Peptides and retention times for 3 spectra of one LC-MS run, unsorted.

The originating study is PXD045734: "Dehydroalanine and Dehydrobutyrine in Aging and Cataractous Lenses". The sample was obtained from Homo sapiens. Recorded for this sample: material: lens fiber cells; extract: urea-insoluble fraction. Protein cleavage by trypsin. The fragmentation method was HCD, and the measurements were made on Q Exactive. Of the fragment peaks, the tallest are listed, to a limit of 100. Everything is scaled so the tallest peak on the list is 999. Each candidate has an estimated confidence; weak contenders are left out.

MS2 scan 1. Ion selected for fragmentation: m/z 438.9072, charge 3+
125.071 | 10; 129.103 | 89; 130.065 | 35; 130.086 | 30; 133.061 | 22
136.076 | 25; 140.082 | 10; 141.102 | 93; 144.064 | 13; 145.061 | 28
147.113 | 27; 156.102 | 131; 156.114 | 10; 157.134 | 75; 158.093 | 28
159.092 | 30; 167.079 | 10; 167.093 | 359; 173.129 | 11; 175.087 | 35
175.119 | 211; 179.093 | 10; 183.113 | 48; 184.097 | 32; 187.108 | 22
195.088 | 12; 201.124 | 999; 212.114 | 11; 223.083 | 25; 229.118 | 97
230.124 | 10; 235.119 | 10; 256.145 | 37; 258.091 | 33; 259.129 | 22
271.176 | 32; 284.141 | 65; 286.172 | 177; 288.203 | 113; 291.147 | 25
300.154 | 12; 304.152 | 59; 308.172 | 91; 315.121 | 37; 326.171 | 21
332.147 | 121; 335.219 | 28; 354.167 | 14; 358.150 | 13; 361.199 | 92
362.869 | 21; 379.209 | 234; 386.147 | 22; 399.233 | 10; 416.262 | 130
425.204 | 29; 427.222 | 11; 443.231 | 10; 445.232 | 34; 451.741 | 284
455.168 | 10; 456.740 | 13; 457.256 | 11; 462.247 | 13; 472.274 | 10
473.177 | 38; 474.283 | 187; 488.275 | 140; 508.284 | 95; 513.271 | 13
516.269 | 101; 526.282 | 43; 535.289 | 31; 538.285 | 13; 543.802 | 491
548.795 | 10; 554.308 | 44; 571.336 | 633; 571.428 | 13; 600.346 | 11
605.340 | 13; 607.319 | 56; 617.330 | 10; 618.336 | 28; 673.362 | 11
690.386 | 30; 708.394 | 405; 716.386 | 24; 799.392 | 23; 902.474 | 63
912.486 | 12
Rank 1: DIAIH(cam)HPWIR [90%]
Fragment matches:
* 158.093 = y1-NH3+
* 159.092 = W immonium
* 175.119 = y1+
* 201.124 = a2+
* 229.118 = b2+
* 230.124 = b2+ iso1
* 235.119 = int(HP)
* 256.145 = int(PW-CO)
* 271.176 = y2-NH3+
* 284.141 = int(PW)
* 286.172 = y4++
* 288.203 = y2+
* 300.154 = b3+
* 304.152 = int(H(cam)H-CO)
* 308.172 = int(IH(cam))
* 332.147 = int(H(cam)H)
* 362.869 = y8+++
* 379.209 = int(AIH(cam))
* 443.231 = y6-NH3++
* 445.232 = int(IH(cam)H)
* 451.741 = y6++
* 457.256 = y3-NH3+
* 474.283 = y3+
* 508.284 = y7++
* 516.269 = int(AIH(cam)H)
* 535.289 = y8-NH3++
* 543.802 = y8++
* 554.308 = y4-NH3+
* 571.336 = y4+
* 600.346 = y9++
* 607.319 = b5+
* 708.394 = y5+
* 902.474 = y6+
Eluted at 29.8 min

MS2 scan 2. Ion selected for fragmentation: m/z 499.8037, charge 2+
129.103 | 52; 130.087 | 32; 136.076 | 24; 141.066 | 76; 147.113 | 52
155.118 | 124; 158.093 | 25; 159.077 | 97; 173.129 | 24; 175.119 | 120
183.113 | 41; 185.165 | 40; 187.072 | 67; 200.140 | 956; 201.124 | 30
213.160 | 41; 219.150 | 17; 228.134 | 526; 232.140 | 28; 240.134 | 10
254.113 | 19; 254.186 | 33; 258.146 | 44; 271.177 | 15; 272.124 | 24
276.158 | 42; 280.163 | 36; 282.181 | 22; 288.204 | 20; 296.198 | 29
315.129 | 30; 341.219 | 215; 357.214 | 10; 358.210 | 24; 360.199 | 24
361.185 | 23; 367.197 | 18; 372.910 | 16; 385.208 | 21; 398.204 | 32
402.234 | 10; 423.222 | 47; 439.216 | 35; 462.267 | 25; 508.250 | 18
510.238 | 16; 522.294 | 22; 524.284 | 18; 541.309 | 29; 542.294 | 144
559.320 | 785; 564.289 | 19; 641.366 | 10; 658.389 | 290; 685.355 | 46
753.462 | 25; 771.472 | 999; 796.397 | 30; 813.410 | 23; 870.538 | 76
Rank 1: (cam)-AVLVPSSLR [85%]; or anything else [15%]
Fragment matches:
* 158.093 = y1-NH3+
* 173.129 = int(SL-CO)
* 175.119 = y1+
* 183.113 = int(SL-H2O)
* 185.165 = int(VL-CO)
* 200.140 = a2+
* 201.124 = int(SL)
* 213.160 = int(VL)
* 228.134 = b2+
* 254.113 = int(PSS-H2O)
* 271.177 = y2-NH3+
* 272.124 = int(PSS)
* 280.163 = y5++
* 288.204 = y2+
* 341.219 = b3+
* 358.210 = y3-NH3+
* 385.208 = int(PSSL)
* 462.267 = y4+
* 541.309 = y5-H2O+
* 542.294 = y5-NH3+
* 559.320 = y5+
* 641.366 = y6-NH3+
* 658.389 = y6+
* 753.462 = y7-H2O+
* 771.472 = y7+
* 870.538 = y8+
Eluted at 30.9 min

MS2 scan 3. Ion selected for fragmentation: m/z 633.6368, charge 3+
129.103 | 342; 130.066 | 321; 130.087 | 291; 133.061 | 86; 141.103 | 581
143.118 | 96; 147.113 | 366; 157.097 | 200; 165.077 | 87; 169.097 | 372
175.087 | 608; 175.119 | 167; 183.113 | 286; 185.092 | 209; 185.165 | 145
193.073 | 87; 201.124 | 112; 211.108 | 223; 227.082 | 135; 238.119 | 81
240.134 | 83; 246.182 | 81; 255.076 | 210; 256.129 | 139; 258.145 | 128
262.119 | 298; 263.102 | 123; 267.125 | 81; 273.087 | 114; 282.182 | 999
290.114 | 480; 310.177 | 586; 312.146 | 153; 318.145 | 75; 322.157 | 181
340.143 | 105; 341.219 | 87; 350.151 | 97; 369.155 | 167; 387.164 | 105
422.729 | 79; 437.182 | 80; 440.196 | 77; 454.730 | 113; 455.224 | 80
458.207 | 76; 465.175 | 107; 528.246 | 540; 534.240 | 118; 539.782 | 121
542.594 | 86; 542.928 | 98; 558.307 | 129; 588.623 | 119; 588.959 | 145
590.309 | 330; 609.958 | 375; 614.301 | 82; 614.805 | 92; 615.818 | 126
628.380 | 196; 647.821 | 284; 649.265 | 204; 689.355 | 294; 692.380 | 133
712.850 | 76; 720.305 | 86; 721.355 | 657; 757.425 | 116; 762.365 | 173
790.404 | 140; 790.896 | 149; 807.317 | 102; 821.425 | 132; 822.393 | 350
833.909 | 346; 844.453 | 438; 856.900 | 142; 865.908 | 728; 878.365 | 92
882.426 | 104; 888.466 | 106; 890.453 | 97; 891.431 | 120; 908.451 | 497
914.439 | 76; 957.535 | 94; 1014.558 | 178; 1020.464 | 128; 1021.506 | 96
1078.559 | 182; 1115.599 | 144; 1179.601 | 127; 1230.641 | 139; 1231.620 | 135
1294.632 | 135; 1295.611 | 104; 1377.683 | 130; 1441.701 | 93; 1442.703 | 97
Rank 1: APSW(ox)FDTGLSEM(ox)RLEK [90%]
Fragment matches:
* 129.103 = y1-H2O+
* 130.087 = y1-NH3+
* 141.103 = a2+
* 147.113 = y1+
* 169.097 = b2+
* 238.119 = b3-H2O+
* 256.129 = b3+
* 258.145 = y2-H2O+
* 369.155 = int(PSW(ox)-H2O)
* 387.164 = int(PSW(ox))
* 422.729 = y7-CH4SO++
* 437.182 = int(SW(ox)F)
* 440.196 = b4-H2O+
* 454.730 = y7++
* 458.207 = b4+
* 465.175 = int(W(ox)FD)
* 539.782 = y9++
* 558.307 = y10-CH4SO++
* 590.309 = y10++
* 609.958 = y15+++
* 615.818 = y11-CH4SO++
* 628.380 = y5-CH4SO+
* 647.821 = y11++
* 649.265 = int(PSW(ox)FD)
* 689.355 = y12-CH4SO++
* 692.380 = y5+
* 720.305 = b6+
* 721.355 = y12++
* 757.425 = y6-CH4SO+
* 821.425 = y6+
* 822.393 = y13++
* 833.909 = y14-CH4SO++
* 844.453 = y7-CH4SO+
* 856.900 = y14-H2O++
* 865.908 = y14++
* 878.365 = b8+
* 891.431 = y7-NH3+
* 908.451 = y7+
* 914.439 = y15++
* 957.535 = y8-CH4SO+
* 1014.558 = y9-CH4SO+
* 1078.559 = y9+
* 1179.601 = y10+
* 1230.641 = y11-CH4SO+
* 1294.632 = y11+
* 1441.701 = y12+
* 1442.703 = y12+ iso1
Eluted at 34.5 min